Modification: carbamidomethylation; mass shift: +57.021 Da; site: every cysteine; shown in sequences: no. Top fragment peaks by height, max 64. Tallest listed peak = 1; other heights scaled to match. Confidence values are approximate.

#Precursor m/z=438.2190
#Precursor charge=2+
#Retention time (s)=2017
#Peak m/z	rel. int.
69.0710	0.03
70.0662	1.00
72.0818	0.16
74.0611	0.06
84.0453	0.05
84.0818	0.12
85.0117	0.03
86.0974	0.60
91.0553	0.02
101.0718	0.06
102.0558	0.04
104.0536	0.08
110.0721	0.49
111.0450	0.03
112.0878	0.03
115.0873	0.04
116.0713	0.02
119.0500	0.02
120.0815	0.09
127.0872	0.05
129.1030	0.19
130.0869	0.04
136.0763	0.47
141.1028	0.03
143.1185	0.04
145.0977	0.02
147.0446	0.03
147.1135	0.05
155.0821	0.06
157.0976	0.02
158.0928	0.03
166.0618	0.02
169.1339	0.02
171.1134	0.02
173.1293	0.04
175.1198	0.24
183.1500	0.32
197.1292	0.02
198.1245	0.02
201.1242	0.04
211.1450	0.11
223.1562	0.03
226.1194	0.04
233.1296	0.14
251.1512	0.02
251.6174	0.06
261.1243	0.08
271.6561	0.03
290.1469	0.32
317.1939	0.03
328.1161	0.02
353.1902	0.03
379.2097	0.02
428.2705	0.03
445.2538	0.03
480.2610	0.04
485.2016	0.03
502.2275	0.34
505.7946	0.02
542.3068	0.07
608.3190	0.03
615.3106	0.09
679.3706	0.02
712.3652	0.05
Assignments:
- y1+, 175.1198
- y2+, 290.1469
- y4+, 502.2275
- y4++, 251.6174
- y5+, 615.3106
- y6+, 712.3652
- b2+, 261.1243
- y1-NH3+, 158.0928
- y4-NH3+, 485.2016
- a2+, 233.1296
- internal PL-CO, 183.1500
- internal PL, 211.1450
- internal PDD, 328.1161
- immonium P, 70.0662
- immonium L/I, 86.0974
- immonium R-NH3, 112.0878
- immonium Y, 136.0763
Assignment: YPLPDDR
Match probability: 95%
Modified residues: none | Chemical formula: C39H58N10O13 | Calculated mass: 874.4185 Da | Explained intensity: 62% | Backbone bonds with an ion: 5 of 6

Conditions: The study covers Candidatus Kuenenia stuttgartensis and Candidatus Brocadia sapporoensis. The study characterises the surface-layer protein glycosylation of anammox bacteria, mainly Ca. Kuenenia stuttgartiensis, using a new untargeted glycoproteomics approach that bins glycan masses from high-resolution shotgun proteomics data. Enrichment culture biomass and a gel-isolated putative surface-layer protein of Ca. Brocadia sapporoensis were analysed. Digestion was done with trypsin. The instrument was Q Exactive, and the fragmentation method was HCD.